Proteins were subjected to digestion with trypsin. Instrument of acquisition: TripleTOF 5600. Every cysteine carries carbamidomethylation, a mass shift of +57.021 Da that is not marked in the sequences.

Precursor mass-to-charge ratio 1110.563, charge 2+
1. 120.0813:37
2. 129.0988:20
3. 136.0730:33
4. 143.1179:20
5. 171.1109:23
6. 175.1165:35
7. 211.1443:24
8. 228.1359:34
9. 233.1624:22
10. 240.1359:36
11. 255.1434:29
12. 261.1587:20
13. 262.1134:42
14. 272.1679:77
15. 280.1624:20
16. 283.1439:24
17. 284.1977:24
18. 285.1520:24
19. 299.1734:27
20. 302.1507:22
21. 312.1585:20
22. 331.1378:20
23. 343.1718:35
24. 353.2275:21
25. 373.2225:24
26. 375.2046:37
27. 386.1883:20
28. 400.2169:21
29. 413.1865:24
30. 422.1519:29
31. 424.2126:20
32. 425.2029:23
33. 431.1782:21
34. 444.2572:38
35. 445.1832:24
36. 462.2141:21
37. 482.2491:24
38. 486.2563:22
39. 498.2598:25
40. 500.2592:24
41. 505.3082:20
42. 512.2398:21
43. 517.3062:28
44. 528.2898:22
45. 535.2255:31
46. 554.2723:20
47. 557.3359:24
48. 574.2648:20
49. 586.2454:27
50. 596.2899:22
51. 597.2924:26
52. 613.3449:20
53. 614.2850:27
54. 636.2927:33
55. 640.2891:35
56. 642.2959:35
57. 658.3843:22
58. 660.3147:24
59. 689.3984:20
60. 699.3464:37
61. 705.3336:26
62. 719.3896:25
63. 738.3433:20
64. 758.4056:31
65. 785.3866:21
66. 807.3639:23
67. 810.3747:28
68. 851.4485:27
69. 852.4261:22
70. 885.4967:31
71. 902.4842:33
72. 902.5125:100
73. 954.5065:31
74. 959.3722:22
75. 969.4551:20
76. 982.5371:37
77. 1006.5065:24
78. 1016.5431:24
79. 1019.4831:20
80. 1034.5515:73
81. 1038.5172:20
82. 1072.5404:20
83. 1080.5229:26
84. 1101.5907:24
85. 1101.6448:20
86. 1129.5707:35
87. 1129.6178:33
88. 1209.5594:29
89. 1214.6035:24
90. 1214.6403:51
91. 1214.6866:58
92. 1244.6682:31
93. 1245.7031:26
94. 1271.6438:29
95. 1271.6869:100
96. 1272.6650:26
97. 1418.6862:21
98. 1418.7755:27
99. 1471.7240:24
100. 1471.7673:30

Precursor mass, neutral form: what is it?
It comes to 2219.111 Da, via (m/z − 1.00728) × 2.

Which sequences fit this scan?
1) VALFNCPFGPTNPFTLATPR: 99%

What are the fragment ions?
175.1165 -> y1 +R, 272.1679 -> y2 +P, 373.2225 -> y3 +T, 444.2572 -> y4 +A, 557.3359 -> y5 +L, 658.3843 -> y6 +T, 902.5125 -> y8 +PF, 1016.5431 -> y9 +N, 1214.6403 -> y11 +PT, 1271.6869 -> y12 +G, 758.4056 -> y14^2 +PF, 171.1109 -> b2 +VA, 284.1977 -> b3 +L, 705.3336 -> b6 +FNC, 255.1434 -> y2-NH3, 885.4967 -> y8-NH3, 528.2898 -> b5-NH3, 143.1179 -> a2, 302.1507 -> int. PFG, 535.2255 -> int. LFNC, 614.2850 -> int. PFGPTN, 120.0813 -> F immonium

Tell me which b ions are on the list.
b2, b3 and b6.